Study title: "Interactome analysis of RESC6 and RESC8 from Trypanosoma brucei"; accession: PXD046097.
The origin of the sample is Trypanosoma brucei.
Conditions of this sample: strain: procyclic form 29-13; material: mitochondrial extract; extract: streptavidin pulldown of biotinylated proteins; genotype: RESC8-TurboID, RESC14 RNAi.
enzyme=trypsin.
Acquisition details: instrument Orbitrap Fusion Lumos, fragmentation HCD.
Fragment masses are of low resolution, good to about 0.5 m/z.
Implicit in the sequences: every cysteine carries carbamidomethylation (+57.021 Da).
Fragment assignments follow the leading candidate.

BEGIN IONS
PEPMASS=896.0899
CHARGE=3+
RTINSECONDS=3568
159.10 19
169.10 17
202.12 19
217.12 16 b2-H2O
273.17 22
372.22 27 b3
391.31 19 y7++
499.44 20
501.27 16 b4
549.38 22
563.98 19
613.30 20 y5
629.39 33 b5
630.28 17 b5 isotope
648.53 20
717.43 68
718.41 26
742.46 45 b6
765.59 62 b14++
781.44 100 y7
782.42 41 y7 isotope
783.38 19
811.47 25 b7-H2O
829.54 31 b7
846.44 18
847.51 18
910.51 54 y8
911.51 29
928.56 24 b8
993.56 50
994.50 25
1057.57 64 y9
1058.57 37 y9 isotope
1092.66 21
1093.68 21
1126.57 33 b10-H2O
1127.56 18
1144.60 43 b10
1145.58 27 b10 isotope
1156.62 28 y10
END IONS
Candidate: AYHEQLSVSEISNAVFEPASMM(+15.99)TK at M+1, 40%; or AYHEQLSVSEISN(+0.98)AVFEPASM(+15.99)MTK, 25%; or AYHEQLSVSEISN(+0.98)AVFEPASMM(+15.99)TK, 20%
Protein match: Tubulin alpha chain (TB927.1.2340, Q4GYY5)
Residues: 281-304
Taxon: Trypanosoma brucei